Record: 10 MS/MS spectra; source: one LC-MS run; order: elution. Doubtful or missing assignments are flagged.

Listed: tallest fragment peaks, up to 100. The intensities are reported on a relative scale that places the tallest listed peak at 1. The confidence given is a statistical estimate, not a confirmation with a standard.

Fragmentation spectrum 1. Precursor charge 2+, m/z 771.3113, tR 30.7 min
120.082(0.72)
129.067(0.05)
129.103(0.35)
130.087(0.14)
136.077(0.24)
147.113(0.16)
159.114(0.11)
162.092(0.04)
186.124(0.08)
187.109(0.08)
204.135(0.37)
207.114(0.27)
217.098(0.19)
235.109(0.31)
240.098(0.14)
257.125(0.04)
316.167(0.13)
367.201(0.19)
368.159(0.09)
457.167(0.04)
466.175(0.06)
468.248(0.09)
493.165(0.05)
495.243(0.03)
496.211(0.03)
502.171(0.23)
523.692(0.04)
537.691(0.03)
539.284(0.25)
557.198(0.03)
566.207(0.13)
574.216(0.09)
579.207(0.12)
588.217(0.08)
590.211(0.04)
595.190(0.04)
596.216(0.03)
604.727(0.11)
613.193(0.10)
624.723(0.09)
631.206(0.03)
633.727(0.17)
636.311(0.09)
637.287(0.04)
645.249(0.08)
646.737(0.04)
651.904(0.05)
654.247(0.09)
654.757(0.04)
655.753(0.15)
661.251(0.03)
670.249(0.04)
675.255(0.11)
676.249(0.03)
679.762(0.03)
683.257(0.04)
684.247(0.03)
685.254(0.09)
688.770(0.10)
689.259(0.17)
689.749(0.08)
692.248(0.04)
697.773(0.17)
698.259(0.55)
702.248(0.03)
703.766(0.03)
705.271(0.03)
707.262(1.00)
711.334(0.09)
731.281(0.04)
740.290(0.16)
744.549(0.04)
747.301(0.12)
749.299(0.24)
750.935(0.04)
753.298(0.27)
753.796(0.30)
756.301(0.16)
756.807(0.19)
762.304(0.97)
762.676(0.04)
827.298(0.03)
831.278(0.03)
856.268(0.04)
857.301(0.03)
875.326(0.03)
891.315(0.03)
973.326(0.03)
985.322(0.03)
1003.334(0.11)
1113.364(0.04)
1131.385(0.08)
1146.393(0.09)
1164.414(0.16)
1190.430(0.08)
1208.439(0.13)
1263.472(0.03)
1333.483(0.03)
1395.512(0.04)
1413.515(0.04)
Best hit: FSVSGEGEGDATYGK with a calcium ion in place of two protons (+37.947 Da); the site is not settled (90%)
Assigned peaks:
- y1, 147.113
- y2, 204.135
- y3, 367.201
- y4, 468.248
- y5, 539.284
- y7, 711.334
- y12, 1208.439
- y12²⁺, 604.727
- y14²⁺, 697.773
- b2, 235.109
- b7, 702.248
- b8, 831.278
- b10, 1003.334
- b14, 1395.512
- y1-H2O, 129.103
- y1-NH3, 130.087
- y2-H2O, 186.124
- y2-NH3, 187.109
- y6-H2O, 636.311
- y6-NH3, 637.287
- y10-H2O²⁺, 523.692
- y12-H2O, 1190.430
- y12-NH3²⁺, 596.216
- y13-H2O²⁺, 645.249
- y14-H2O²⁺, 688.770
- y14-NH3²⁺, 689.259
- b2-H2O, 217.098
- b3-H2O, 316.167
- b10-H2O, 985.322
- a2, 207.114
- prec-H2O²⁺, 762.304
- F immonium, 120.082
- Y immonium, 136.077

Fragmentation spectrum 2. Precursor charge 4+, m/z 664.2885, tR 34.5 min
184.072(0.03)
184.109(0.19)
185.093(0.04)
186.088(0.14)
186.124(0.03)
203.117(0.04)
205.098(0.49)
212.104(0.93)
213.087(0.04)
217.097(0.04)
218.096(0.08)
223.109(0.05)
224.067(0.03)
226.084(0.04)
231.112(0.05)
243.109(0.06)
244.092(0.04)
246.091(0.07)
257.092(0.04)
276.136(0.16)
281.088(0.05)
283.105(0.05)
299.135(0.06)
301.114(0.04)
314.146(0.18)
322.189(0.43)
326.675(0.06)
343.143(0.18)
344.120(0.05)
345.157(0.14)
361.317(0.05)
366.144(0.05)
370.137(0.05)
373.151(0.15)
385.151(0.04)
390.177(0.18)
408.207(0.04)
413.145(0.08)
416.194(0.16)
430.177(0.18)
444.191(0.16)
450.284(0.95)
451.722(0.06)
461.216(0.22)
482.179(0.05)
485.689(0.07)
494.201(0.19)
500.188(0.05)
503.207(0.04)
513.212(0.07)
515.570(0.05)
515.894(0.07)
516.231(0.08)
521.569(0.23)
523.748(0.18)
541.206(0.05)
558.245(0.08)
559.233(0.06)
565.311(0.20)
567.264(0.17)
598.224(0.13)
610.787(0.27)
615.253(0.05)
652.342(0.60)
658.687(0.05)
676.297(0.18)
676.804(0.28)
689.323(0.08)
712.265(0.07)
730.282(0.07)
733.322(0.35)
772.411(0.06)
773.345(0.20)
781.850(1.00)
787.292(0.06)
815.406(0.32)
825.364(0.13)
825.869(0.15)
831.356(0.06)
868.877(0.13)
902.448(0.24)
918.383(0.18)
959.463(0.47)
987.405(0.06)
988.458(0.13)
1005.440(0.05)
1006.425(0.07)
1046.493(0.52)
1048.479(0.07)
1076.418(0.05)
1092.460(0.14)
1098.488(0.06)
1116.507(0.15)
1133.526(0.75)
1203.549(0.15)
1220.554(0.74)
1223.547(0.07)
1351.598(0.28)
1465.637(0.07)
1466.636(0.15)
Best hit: FGANAN[Deamidated]GNGNSSPNMSSSGSYSDFRK (55%); FGANANGN[Deamidated]GNSSPNMSSSGSYSDFRK (35%)
Assigned peaks, taking the likeliest candidate:
- y3, 450.284
- y4, 565.311
- y5, 652.342
- y5²⁺, 326.675
- y6, 815.406
- y6²⁺, 408.207
- y7, 902.448
- y7²⁺, 451.722
- y8, 959.463
- y9, 1046.493
- y9²⁺, 523.748
- y10, 1133.526
- y10²⁺, 567.264
- y11, 1220.554
- y11²⁺, 610.787
- y12, 1351.598
- y12²⁺, 676.297
- y13, 1465.637
- y13²⁺, 733.322
- y14²⁺, 781.850
- y14³⁺, 521.569
- y15²⁺, 825.364
- y16²⁺, 868.877
- b2, 205.098
- b3, 276.136
- b4, 390.177
- b5, 461.216
- y10-NH3, 1116.507
- y14-NH3²⁺, 773.345
- b4-NH3, 373.151
- b5-NH3, 444.191
- b7-H2O, 615.253
- b8-NH3, 730.282
- b11-H2O, 987.405
- int(PN-CO), 184.109
- int(SP), 185.093
- int(AN), 186.088
- int(PN), 212.104
- int(NM-CO), 218.096
- int(GAN), 243.109
- int(AN[Deamidated]G), 244.092
- int(NM), 246.091
- int(SPN), 299.135
- int(NAN[Deamidated]), 301.114
- int(GANA), 314.146
- int(PNM), 343.143
- int(N[Deamidated]GNG), 344.120
- int(SPNM), 430.177
- y12²⁺+i, 676.804
- y15²⁺+i, 825.869

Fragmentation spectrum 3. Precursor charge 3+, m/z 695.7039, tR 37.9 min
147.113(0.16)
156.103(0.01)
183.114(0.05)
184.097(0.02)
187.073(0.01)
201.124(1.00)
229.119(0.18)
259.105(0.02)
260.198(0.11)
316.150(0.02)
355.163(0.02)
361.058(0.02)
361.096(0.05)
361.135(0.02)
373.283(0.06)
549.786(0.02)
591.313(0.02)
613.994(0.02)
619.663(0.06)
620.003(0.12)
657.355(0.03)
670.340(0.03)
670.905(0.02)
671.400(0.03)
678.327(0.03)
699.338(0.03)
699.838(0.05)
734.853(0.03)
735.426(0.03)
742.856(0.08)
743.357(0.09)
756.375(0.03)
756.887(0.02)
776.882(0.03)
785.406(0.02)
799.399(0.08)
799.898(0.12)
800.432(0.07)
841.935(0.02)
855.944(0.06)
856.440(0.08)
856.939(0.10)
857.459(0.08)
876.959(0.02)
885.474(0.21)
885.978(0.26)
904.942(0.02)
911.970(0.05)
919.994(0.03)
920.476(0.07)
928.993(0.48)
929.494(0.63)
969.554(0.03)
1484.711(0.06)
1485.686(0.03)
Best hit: DLSGNEESKRPE[Methyl]NLEILK (20%); DLSGNEESKRPENLE[Methyl]ILK (15%)
Localization is not certain.
Assigned peaks, taking the likeliest candidate:
- y1, 147.113
- y2, 260.198
- y3, 373.283
- y8, 969.554
- y11²⁺, 670.905
- y12²⁺, 735.426
- y15²⁺, 885.474
- y16²⁺, 928.993
- y16³⁺, 619.663
- y17³⁺, 657.355
- b2, 229.119
- b3, 316.150
- y15-NH3²⁺, 876.959
- y16-H2O²⁺, 919.994
- y16-NH3²⁺, 920.476
- b4-H2O, 355.163
- b16-NH3²⁺, 904.942
- a2, 201.124
- int(SGN), 259.105
- y16³⁺+i, 620.003
- y15²⁺+i, 885.978
- y16²⁺+i, 929.494

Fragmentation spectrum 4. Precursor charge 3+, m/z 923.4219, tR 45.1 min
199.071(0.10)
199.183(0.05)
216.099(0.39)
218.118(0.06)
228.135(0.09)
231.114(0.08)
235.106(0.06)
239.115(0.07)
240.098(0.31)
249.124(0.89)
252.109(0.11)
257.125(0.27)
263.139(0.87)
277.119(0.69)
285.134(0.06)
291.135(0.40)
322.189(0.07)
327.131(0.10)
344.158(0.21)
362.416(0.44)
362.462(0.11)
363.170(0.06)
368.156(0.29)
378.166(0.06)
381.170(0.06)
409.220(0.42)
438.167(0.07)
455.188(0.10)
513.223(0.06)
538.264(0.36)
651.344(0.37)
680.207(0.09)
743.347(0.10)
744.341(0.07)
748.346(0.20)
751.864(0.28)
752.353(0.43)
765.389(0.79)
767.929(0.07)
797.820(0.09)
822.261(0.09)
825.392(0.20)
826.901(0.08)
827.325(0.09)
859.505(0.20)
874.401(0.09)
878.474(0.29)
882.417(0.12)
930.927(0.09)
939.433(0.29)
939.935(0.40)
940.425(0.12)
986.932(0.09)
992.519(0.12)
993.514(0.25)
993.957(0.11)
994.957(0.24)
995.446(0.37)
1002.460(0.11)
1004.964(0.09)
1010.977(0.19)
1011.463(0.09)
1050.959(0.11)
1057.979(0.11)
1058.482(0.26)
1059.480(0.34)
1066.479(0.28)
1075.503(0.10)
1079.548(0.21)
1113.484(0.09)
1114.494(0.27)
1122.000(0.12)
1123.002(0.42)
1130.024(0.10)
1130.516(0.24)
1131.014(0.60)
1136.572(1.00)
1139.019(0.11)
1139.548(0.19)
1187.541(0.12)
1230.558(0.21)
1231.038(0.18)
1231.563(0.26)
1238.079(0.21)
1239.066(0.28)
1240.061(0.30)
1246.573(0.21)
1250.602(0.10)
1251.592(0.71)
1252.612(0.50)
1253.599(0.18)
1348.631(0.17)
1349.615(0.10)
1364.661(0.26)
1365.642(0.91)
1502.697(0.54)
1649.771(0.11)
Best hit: FESQQQQNNFH[Oxidation]NNGSNINLESFR (65%)
Assigned peaks:
- y2, 322.189
- y3, 409.220
- y4, 538.264
- y5, 651.344
- y6, 765.389
- y7, 878.474
- y8, 992.519
- y9, 1079.548
- y10, 1136.572
- y11, 1250.602
- y12, 1364.661
- y17²⁺, 1010.977
- y19²⁺, 1139.019
- y21²⁺, 1246.573
- y22³⁺, 874.401
- b2, 277.119
- y17-NH3²⁺, 1002.460
- y18-NH3²⁺, 1066.479
- y19-H2O²⁺, 1130.024
- y19-NH3²⁺, 1130.516
- a2, 249.124
- int(SQQ), 344.158
- y19-NH3²⁺+i, 1131.014

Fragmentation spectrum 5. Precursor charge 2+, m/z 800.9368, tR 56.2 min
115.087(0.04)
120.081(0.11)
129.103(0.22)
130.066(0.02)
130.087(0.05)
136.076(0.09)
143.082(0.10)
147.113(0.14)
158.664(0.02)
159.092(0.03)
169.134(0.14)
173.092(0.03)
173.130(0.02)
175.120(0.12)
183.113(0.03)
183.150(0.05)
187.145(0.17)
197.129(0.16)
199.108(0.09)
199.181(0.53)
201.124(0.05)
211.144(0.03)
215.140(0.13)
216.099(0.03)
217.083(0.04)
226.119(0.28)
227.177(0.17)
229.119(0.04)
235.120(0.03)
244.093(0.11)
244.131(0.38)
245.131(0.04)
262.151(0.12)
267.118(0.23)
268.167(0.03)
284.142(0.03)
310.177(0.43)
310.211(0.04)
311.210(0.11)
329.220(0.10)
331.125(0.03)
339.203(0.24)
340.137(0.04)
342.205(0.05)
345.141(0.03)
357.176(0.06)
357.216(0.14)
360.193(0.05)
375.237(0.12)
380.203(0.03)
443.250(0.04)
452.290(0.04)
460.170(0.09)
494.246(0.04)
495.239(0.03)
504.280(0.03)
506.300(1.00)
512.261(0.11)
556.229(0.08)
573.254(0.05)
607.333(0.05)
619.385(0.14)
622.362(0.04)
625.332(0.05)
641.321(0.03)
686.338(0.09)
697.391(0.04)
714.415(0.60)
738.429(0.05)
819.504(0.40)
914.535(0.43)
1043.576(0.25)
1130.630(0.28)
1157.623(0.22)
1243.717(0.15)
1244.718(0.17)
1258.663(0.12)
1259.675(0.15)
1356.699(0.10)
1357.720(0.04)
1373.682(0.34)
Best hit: LIDTNELSPIELSR selected as M+1 (99%)
Mods: none; Share of listed intensity explained: 34%
Assigned peaks:
- y1, 175.120
- y2, 262.151
- y3, 375.237
- y4, 504.280
- y6, 714.415
- y8, 914.535
- y9, 1043.576
- y10, 1157.623
- y11, 1258.663
- y12, 1373.682
- b2, 227.177
- b3, 342.205
- b4, 443.250
- b6, 686.338
- y6-NH3, 697.391
- a2, 199.181
- int(DTN), 331.125
- int(TNE), 345.141
- int(NEL), 357.176
- int(DTNE), 460.170
- y11+i, 1259.675

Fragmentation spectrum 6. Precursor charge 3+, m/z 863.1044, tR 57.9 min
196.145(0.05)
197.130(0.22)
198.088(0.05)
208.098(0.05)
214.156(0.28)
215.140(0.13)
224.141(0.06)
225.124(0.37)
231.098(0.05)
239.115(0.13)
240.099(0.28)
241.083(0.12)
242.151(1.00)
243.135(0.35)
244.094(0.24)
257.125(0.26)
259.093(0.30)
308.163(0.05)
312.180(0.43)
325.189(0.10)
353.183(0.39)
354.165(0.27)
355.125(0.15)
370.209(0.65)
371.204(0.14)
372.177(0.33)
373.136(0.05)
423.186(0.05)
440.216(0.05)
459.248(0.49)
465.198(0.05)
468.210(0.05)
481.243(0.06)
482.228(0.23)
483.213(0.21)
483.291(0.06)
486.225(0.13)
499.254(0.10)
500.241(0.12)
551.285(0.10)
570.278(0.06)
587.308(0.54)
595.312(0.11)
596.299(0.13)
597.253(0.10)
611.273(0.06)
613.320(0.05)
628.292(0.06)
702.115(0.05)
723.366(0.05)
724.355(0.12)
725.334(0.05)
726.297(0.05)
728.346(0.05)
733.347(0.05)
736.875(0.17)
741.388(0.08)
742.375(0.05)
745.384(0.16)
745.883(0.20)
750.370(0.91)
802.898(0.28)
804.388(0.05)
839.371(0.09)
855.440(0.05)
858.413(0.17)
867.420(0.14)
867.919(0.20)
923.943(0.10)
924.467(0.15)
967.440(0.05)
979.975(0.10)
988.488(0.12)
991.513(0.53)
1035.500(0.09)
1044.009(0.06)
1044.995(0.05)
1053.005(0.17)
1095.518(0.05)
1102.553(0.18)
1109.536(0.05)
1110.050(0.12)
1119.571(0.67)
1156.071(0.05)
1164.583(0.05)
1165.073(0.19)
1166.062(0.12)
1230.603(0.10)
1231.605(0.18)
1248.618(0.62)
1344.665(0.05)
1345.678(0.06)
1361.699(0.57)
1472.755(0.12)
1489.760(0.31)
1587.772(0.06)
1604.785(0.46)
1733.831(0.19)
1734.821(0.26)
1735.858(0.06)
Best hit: IQQIEELEN[Deamidated]QLEQQLYQFHR (98%)
Mods: deamidation on N9; Share of listed intensity explained: 76%
Assigned peaks:
- y2, 312.180
- y3, 459.248
- y4, 587.308
- y5, 750.370
- y7, 991.513
- y8, 1119.571
- y9, 1248.618
- y10, 1361.699
- y11, 1489.760
- y11²⁺, 745.384
- y12, 1604.785
- y12²⁺, 802.898
- y13, 1733.831
- y13²⁺, 867.420
- y15²⁺, 988.488
- y16²⁺, 1053.005
- y17²⁺, 1109.536
- b2, 242.151
- b3, 370.209
- b4, 483.291
- y4-NH3, 570.278
- y5-NH3, 733.347
- y8-NH3, 1102.553
- y9-H2O, 1230.603
- y10-NH3, 1344.665
- y11-NH3²⁺, 736.875
- y12-NH3, 1587.772
- y13-H2O²⁺, 858.413
- y15-NH3²⁺, 979.975
- b2-H2O, 224.141
- b2-NH3, 225.124
- b3-NH3, 353.183
- b5-NH3, 595.312
- b6-H2O, 723.366
- b6-NH3, 724.355
- a2, 214.156
- int(IE-CO), 215.140
- int(EE-CO), 231.098
- int(EE-H2O), 241.083
- int(IE), 243.135
- int(N[Deamidated]Q), 244.094
- int(QQ), 257.125
- int(EE), 259.093
- int(IEE-H2O), 354.165
- int(EN[Deamidated]Q-H2O), 355.125
- int(IEE), 372.177
- int(EN[Deamidated]Q), 373.136
- int(QQIE), 499.254
- int(QIEE), 500.241
- y11²⁺+i, 745.883
- y13²⁺+i, 867.919
- y10-NH3+i, 1345.678
- y13+i, 1734.821

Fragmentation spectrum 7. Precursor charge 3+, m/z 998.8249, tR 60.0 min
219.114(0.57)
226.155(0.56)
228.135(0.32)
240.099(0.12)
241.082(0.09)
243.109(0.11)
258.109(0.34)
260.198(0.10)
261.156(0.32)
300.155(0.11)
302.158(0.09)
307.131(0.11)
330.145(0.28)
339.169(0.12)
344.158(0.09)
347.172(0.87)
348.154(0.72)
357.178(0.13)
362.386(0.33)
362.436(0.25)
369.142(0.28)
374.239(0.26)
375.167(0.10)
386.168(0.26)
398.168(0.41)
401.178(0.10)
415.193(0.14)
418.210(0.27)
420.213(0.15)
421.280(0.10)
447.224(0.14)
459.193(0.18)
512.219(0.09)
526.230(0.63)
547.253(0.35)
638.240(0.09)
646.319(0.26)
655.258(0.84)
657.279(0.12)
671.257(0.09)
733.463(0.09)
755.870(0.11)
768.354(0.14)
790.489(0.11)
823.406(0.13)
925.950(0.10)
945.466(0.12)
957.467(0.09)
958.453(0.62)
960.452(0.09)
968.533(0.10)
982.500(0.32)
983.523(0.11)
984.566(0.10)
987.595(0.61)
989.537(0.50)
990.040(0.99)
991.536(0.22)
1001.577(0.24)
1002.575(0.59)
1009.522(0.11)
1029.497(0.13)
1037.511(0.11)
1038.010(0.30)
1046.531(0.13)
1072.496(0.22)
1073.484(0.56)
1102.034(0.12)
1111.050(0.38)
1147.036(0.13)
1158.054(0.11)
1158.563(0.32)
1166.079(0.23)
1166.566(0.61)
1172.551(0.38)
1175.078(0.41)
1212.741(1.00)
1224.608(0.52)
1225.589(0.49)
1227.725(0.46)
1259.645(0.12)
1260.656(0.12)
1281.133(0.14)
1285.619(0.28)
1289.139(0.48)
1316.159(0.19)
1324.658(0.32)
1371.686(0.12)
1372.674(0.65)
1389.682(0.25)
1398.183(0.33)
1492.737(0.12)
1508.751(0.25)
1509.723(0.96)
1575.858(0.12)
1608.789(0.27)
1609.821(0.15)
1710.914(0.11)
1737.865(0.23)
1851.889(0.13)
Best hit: AQFAEVQEQLNQVHSLVDSN[Ammonia-loss]TPSDLNK (70%)
Assigned peaks:
- y2, 261.156
- y3, 374.239
- y9, 958.453
- y10, 1073.484
- y11, 1172.551
- y12, 1285.619
- y13, 1372.674
- y14, 1509.723
- y15, 1608.789
- y17²⁺, 925.950
- y18²⁺, 982.500
- y19²⁺, 1046.531
- y21²⁺, 1175.078
- y22²⁺, 1224.608
- y23²⁺, 1289.139
- y24²⁺, 1324.658
- y25²⁺, 1398.183
- b3, 347.172
- b4, 418.210
- b5, 547.253
- b6, 646.319
- b20²⁺, 1111.050
- y19-H2O²⁺, 1037.511
- y19-NH3²⁺, 1038.010
- y21-H2O²⁺, 1166.079
- y21-NH3²⁺, 1166.566
- y25-NH3²⁺, 1389.682
- b3-NH3, 330.145
- b4-NH3, 401.178
- b20-H2O²⁺, 1102.034
- int(AEV), 300.155
- int(EVQ-H2O), 339.169
- int(EVQ), 357.178
- int(QEQ), 386.168
- int(FAEV), 447.224

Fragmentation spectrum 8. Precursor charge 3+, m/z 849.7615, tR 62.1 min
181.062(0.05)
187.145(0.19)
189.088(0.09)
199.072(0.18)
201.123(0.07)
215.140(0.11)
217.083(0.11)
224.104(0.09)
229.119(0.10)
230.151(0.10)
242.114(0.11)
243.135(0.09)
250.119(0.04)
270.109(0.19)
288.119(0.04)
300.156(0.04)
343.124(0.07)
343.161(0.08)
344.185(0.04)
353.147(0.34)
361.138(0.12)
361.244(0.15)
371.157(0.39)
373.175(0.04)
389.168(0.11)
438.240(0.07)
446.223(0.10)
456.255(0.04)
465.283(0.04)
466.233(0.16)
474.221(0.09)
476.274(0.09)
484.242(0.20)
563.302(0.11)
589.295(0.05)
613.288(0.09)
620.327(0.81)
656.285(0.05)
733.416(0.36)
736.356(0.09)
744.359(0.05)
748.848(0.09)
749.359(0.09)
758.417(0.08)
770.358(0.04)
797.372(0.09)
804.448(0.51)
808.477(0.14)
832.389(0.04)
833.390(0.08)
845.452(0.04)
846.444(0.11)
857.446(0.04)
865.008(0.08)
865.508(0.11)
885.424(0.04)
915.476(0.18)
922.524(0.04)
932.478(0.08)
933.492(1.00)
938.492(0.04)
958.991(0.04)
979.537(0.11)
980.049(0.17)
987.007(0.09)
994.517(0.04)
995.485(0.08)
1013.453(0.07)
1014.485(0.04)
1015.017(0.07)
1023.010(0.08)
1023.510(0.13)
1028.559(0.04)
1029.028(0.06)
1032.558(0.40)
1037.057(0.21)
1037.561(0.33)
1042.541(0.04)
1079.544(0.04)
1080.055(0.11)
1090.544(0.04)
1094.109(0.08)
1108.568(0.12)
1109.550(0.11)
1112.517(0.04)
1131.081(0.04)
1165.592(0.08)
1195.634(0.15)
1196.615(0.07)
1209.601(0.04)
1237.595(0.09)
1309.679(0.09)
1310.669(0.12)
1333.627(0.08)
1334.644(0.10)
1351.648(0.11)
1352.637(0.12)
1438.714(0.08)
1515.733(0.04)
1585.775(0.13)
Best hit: ESATIETTKFENYVEALGSDTIK selected as M+1 (99%)
Mods: none; Share of listed intensity explained: 61%
Assigned peaks:
- y3, 361.244
- y4, 476.274
- y5, 563.302
- y6, 620.327
- y7, 733.416
- y8, 804.448
- y9, 933.492
- y10, 1032.558
- y11, 1195.634
- y12, 1309.679
- y13, 1438.714
- y14, 1585.775
- y15²⁺, 857.446
- y18²⁺, 1023.010
- y19²⁺, 1079.544
- y21²⁺, 1165.592
- b2, 217.083
- b3, 288.119
- b4, 389.168
- b8, 833.390
- b10, 1108.568
- b11, 1237.595
- b12, 1351.648
- y9-H2O, 915.476
- y18-NH3²⁺, 1014.485
- b2-H2O, 199.072
- b3-H2O, 270.109
- b4-H2O, 371.157
- b5-H2O, 484.242
- b6-H2O, 613.288
- b10-H2O, 1090.544
- b12-H2O, 1333.627
- b13-H2O²⁺, 748.848
- a2, 189.088
- a11, 1209.601
- int(TI-CO), 187.145
- int(VE-CO), 201.123
- int(TI), 215.140
- int(VE), 229.119
- int(TK), 230.151
- int(IE), 243.135
- int(VEA), 300.156
- int(TIE), 344.185
- int(GSDT), 361.138
- int(LGSD), 373.175
- y18²⁺+i, 1023.510

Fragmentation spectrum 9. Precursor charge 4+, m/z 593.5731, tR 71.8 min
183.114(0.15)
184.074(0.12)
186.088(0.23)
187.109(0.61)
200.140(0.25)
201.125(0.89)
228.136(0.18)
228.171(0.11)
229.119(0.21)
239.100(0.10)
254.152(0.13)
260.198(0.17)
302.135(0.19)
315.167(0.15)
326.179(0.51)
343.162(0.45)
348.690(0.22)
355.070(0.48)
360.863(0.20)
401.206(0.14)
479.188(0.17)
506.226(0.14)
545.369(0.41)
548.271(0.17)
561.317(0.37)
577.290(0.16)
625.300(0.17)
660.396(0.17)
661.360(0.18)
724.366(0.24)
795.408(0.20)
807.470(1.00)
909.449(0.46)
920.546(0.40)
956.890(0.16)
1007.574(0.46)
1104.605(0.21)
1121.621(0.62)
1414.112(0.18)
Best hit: VKEGYFANIDINSLFDK[Carboxymethyl]VIK (70%)
Assigned peaks:
- y2, 260.198
- y4, 545.369
- y5, 660.396
- y6, 807.470
- y7, 920.546
- y8, 1007.574
- y9, 1121.621
- y9²⁺, 561.317
- b2, 228.171
- b5, 577.290
- b6, 724.366
- b7, 795.408
- b8, 909.449
- y9-NH3, 1104.605
- int(SL-H2O), 183.114
- int(AN), 186.088
- int(NI-CO), 200.140
- int(SL), 201.125
- int(NI), 228.136
- int(ID), 229.119
- int(DK[Carboxymethyl]), 302.135
- int(KEG), 315.167
- int(NID), 343.162
- int(DK[Carboxymethyl]V), 401.206
- int(FDK[Carboxymethyl]V), 548.271

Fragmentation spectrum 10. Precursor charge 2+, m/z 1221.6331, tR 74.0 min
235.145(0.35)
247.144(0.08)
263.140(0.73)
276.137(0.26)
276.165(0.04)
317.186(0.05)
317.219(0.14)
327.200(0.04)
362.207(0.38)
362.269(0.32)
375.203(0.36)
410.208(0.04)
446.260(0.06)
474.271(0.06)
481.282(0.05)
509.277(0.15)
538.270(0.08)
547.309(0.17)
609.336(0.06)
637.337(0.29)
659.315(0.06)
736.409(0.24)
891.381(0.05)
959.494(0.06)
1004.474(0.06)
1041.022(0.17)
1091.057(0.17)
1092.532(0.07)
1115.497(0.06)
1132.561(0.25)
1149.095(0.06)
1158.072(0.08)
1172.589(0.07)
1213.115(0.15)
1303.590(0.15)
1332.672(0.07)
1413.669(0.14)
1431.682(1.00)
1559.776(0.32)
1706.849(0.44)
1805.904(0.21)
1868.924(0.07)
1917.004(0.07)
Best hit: VYVFQVFKPSDLTYWTEGLK, carrying a sodium ion in place of a proton (+21.982 Da) at an undetermined site (90%)
Assigned peaks:
- y3, 317.219
- y4, 446.260
- y5, 547.309
- y12, 1431.682
- y13, 1559.776
- y14, 1706.849
- y15, 1805.904
- y17²⁺, 1041.022
- b2, 263.140
- b3, 362.207
- b4, 509.277
- b5, 637.337
- b6, 736.409
- b11, 1332.672
- y12-H2O, 1413.669
- a2, 235.145
- a4, 481.282
- prec-NH3²⁺, 1213.115
- int(VF), 247.144
- int(FQ), 276.137
- int(VFQ), 375.203
- int(YVF), 410.208
- int(VFQV), 474.271
- int(YVFQ), 538.270

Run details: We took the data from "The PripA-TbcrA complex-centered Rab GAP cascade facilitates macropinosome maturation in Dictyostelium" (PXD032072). Origin (species): Dictyostelium discoideum. Digestion enzyme: trypsin. These are HCD spectra acquired on Q Exactive.